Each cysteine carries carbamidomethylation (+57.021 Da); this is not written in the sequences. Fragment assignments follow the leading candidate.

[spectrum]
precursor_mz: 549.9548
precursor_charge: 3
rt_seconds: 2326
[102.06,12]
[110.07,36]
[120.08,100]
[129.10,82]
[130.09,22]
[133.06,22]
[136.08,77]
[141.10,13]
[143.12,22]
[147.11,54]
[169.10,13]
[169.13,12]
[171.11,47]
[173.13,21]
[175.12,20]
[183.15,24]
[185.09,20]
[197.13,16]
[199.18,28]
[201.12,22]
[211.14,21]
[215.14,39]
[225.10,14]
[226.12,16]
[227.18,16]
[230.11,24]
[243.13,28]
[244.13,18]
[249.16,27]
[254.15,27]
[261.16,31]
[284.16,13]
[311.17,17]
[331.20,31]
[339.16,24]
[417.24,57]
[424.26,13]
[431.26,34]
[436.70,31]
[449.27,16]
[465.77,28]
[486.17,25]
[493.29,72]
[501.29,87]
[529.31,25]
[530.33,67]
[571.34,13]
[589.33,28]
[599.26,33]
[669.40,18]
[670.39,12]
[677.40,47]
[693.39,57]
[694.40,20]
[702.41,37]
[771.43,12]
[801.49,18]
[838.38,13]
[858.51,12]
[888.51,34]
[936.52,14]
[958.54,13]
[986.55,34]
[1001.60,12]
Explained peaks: y1+ at 147.11 | y4+ at 417.24 | y5+ at 530.33 | y6+ at 693.39 | y9+ at 936.52 | b2+ at 225.10 | b4+ at 486.17 | b5+ at 599.26 | y1-H2O+ at 129.10 | y1-NH3+ at 130.09 | b8-H2O+ at 838.38 | int SGV-H2O at 226.12 | int SGV at 244.13 | imm H at 110.07 | imm Y at 136.08
Leading candidate: SHTCLLSGVYIGNVK [secure]
Modifications: only the fixed ones | Precursor error: -1.5 ppm | Explained intensity: 31% | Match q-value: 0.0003 | Protein: Coatomer subunit gamma (At4g34450, Q0WW26) | Residues: 833-847 | Species: Arabidopsis thaliana | Precursor neutral mass: 1646.843 Da | Order taken from the database: S1-H2, T3-C4, S7-V9, G12-V14
Likely co-fragmented peptide: LPSVLSGLQGK (2+), giving b2+ at 211.14 | y6+ at 589.33 | y7+ at 702.41 | y8+ at 801.49 | y9+ at 888.51

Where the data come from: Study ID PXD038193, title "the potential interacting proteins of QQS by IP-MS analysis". The sample was taken from Arabidopsis thaliana. Experimental condition: material: anthers; time: flower stage 12-15; genotype: QQS overexpression (35S:QQS-GFP); extract: anti-GFP immunoprecipitation. enzyme=trypsin. Fragment spectra were generated by HCD and measured on LTQ.